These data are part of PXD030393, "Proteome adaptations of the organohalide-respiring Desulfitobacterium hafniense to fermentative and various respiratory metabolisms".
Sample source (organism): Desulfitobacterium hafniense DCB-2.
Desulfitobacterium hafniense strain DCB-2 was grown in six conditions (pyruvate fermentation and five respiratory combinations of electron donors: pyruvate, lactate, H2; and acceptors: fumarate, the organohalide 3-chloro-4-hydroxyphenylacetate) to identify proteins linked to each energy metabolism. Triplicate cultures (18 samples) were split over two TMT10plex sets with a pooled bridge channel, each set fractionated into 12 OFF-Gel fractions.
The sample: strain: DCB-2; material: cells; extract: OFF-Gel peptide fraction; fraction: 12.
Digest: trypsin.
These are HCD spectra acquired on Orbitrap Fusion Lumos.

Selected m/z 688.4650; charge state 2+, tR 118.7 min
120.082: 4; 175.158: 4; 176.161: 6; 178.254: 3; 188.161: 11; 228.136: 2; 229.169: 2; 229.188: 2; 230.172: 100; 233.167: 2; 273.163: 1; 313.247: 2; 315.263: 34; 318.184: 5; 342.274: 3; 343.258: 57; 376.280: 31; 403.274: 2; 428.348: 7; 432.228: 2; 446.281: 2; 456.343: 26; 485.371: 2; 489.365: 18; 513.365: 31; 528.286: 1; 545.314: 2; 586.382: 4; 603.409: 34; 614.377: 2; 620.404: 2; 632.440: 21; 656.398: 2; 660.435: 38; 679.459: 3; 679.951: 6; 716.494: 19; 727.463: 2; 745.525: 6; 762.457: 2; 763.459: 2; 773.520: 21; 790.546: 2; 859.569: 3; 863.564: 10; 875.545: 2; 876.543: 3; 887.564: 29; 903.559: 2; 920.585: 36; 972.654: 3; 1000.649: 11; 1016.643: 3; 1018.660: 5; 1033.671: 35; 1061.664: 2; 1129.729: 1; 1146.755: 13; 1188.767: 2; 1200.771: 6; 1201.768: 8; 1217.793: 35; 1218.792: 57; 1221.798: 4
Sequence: [TMT6plex]-LLGFINLK[TMT6plex] [0.99]
PTMs: a TMT 6/10/11-plex tag on the N-terminus and a TMT 6/10/11-plex tag on K8 | Formula: C61[13C]8H116N12[15N]2O14 | Theoretical neutral mass: 1374.9005 Da | Organism: Desulfitobacterium hafniense | Neutral mass: 1374.915 Da
Ion assignments: 376.280 is y1, 489.365 is y2, 603.409 is y3, 716.494 is y4, 863.564 is y5, 920.585 is y6, 1033.671 is y7, 343.258 is b1, 456.343 is b2, 513.365 is b3, 660.435 is b4, 773.520 is b5, 887.564 is b6, 1000.649 is b7, 586.382 is y3-NH3, 903.559 is y6-NH3, 1016.643 is y7-NH3, 315.263 is a1, 428.348 is a2, 485.371 is a3, 632.440 is a4, 745.525 is a5, 859.569 is a6, 972.654 is a7, 679.459 is precursor-H2O(2+), 679.951 is precursor-NH3(2+), 228.136 is IN internal, 318.184 is LGF internal, 432.228 is GFIN internal, 120.082 is imm(F), 230.172 is whole tag